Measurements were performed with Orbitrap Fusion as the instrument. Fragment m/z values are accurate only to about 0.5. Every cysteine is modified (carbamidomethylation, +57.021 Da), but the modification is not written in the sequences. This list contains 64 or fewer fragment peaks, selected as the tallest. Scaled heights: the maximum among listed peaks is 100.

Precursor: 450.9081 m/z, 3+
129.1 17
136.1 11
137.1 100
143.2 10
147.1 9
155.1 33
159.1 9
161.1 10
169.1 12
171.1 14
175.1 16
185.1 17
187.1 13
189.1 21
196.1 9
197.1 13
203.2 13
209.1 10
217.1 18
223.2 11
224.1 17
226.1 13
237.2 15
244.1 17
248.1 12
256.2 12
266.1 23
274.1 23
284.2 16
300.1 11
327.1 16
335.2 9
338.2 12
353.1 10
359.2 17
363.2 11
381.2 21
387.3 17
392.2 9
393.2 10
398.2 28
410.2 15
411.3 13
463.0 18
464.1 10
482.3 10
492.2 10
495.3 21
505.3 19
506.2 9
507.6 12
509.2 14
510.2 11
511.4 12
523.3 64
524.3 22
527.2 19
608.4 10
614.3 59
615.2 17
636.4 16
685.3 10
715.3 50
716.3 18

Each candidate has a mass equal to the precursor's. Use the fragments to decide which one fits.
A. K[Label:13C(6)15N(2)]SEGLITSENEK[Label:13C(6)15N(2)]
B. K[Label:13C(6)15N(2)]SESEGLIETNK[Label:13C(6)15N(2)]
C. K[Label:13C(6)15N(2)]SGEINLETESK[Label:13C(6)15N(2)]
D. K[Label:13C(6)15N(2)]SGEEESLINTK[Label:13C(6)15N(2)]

A. Series b and y, matched ions: 11 for A, 6 for B, 4 for C and 6 for D.

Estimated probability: 99%
Identified fragments:
137.1	y1-H2O
155.1	y1
196.1	a2
224.1	b2
266.1	y2-H2O
284.2	y2
353.1	b3
381.2	y3-NH3
392.2	b4-H2O
393.2	b4-NH3
398.2	y3
410.2	b4
505.3	b5-H2O
509.2	y4-H2O
523.3	b5
524.3	b5 M+1
527.2	y4
614.3	y5
615.2	y5 M+1
636.4	b6
715.3	y6
716.3	y6 M+1